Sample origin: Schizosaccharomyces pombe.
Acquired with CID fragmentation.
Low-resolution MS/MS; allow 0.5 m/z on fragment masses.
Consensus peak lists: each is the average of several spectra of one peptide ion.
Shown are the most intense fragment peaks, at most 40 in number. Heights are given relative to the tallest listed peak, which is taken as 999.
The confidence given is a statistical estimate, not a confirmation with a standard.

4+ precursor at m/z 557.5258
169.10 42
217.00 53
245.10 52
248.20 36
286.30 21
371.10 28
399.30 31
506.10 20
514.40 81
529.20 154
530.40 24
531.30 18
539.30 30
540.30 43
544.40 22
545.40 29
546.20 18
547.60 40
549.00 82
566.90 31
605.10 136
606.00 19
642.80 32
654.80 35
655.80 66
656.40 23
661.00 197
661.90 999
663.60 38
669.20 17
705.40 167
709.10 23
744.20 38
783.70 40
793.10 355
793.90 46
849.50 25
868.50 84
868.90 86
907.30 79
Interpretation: LMGLDLPSGGHLSHGYQTDTK [near certain, 99%]
Modifications: none
Theoretical neutral mass: 2226.0739 Da
Intensity explained: 63%
Source protein: Probable serine hydroxymethyltransferase, cytosolic (SPAC24C9.12c, O13972)
Protein positions: 124-144
Assignments:
245.10	b2
248.20	y2
529.20	y15^3+
605.10	y17^3+
661.00	b19^3+
661.90	y19^3+
705.40	y20^3+
793.10	y15^2+
849.50	y16^2+